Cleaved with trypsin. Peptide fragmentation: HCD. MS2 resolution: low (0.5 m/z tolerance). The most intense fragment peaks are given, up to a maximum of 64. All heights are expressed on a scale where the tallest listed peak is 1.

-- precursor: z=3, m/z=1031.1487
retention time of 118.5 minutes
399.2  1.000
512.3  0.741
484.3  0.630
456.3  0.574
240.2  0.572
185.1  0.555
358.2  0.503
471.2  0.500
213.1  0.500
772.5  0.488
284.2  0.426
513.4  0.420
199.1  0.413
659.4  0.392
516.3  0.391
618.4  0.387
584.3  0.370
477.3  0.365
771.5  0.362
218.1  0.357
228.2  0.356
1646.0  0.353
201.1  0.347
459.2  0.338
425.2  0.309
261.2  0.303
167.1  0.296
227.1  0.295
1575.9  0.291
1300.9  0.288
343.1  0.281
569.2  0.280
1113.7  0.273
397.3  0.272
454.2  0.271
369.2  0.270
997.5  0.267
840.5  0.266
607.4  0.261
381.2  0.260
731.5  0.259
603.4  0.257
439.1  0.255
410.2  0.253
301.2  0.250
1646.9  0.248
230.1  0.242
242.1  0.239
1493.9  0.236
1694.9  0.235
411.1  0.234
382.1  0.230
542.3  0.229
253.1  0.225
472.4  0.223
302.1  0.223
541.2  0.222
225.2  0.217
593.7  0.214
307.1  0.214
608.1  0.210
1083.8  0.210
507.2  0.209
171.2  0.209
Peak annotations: y2 +AK = 218.1 | y5 +SAT = 477.3 | y15²⁺ = 840.5 | y16³⁺ +A = 584.3 | y20³⁺ = 731.5 | b2 +DP = 213.1 | b4 +EG = 399.2 | b5 +L = 512.3 | b6 +F = 659.4 | b7 +L = 772.5 | b14²⁺ = 771.5 | y3-H2O = 301.2 | b4-H2O = 381.2 | b9-H2O = 997.5 | a2 = 185.1 | a5 = 484.3
Peptide call: DPEGLFLQDNIVAEFSVDENGH[+57.0215]MSATAK
Confidence: very low, 20%
Next best: DPEGLFLQDNIVAE[+57.0215]FSVDENGHMSATAK - very low, 5%
These differ only in where the modification sits.
Neutral mass: 3090.424 Da